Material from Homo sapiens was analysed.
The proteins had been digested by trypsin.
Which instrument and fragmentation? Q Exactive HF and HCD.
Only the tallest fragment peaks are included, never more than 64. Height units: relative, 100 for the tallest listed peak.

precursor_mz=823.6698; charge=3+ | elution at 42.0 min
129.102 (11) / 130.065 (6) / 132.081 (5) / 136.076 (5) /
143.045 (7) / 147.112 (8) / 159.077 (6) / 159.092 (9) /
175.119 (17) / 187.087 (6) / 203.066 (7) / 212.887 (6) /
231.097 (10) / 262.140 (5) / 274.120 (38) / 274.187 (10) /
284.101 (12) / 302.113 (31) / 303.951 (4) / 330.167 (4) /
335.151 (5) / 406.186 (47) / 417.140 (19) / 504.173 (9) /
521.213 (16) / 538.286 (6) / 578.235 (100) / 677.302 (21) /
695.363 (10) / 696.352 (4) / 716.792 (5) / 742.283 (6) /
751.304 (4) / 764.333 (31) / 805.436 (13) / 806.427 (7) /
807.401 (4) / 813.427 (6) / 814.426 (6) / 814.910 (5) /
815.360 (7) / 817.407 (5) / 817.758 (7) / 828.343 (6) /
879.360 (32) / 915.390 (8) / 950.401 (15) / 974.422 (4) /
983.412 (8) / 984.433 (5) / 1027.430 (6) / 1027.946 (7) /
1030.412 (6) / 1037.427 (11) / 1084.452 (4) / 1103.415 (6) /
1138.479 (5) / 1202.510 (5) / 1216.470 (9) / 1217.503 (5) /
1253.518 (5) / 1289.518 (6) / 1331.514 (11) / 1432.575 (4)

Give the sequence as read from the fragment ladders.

Precursor record: m/z 823.6698 | charge 3+ | neutral mass 2467.988 Da.

Series: y; read from: C-terminus; start: water plus a proton (19.018):
y1 175.119: +156.101 = R
y2 335.151: +160.032 = C(+57.02)
y3 406.186: +71.035 = A
y4 521.213: +115.027 = possibly D
y5 578.235: +57.022 = G
y6 677.302: +99.067 = V
y7 764.333: +87.031 = S
y8 879.360: +115.027 = D
y9 950.401: +71.041 = A
y10 1037.427: +87.026 = S
y11 1138.479: +101.052 = T
y12 1253.518: +115.039 = D
What remains between the final y ion and the whole peptide (MH+)? 1215.48 = an open gap

b ions in order from the N-terminus, measured from a proton (1.007):
b2 302.113: +301.106 = maybe D + W; order not shown
b3 417.140: +115.027 = D
b4 504.173: +87.033 = S
b 1103.415: +599.242 = an open gap
b 1331.514: +228.099 = maybe D + L/I, or E + V, or M + P, or N + N; order not shown
b 1432.575: +101.061 = T

Joining the ladders at b 1103.415 and y 1253.518: 113.07 = L/I

Combined: [301.106 Da]DS[599.242 Da]LDTSADSVG[115.027 Da]AC[Carbamidomethyl]R. These steps give only the mass of each gap. I and L are not distinguished.

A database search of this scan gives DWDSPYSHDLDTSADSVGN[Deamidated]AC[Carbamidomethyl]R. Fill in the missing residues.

DW accounts for the 301.106 gap (calc. 301.106).
PYSHD accounts for the 599.242 gap (calc. 599.234).
N[Deamidated] accounts for the 115.027 gap (calc. 115.027).
Whole peptide: calculated 2467.982 Da, measured 2467.988.

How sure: 0.99
Explained peaks: 136.076: Y immonium, 159.077: int SA, 159.092: W immonium, 175.119: y1, 203.066: int DS, 274.120: a2, 284.101: b2-H2O, 302.113: b2, 330.167: int LDT, 335.151: y2, 406.186: y3, 417.140: b3, 504.173: b4, 521.213: y4, 578.235: y5, 677.302: y6, 716.792: b12 2+, 751.304: b13-H2O 2+, 764.333: y7, 879.360: y8, 950.401: y9, 974.422: y18-H2O 2+, 983.412: y18 2+, 1037.427: y10, 1084.452: y20 2+, 1103.415: b9, 1138.479: y11, 1253.518: y12, 1331.514: b11, 1432.575: b12